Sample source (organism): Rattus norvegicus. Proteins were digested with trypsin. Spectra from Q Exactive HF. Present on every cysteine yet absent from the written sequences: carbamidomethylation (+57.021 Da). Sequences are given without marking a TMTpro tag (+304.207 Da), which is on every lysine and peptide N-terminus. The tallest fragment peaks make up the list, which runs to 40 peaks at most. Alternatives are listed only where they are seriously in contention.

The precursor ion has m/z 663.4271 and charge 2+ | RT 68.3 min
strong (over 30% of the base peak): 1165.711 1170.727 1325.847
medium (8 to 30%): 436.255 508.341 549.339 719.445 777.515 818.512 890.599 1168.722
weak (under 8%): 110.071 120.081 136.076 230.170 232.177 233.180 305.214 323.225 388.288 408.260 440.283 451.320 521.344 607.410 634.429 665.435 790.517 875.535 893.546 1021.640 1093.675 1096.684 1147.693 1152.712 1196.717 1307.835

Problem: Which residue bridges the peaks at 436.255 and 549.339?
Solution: For a gap of 113.084, the match is leucine or isoleucine (L/I), with residue mass 113.084.

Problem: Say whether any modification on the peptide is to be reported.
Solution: None.

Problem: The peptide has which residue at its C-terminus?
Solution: Lysine (K).

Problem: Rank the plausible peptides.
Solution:
- MLIGVGK (confidence 98%)

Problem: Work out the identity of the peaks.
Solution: prec+ = 1325.847; b2+ = 549.339; b1+ = 436.255; y2+ = 508.341; y5+ = 777.515; b5+ = 818.512; b4+ = 719.445; y6+ = 890.599; y1+ = 451.320; whole tag = 305.214; y3+ = 607.410; a1+ = 408.260; b6+ = 875.535; a5+ = 790.517; a3+ = 634.429; a2+ = 521.344

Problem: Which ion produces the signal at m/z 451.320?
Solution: m/z 451.320: y1+, the last residue (K), charge 1+.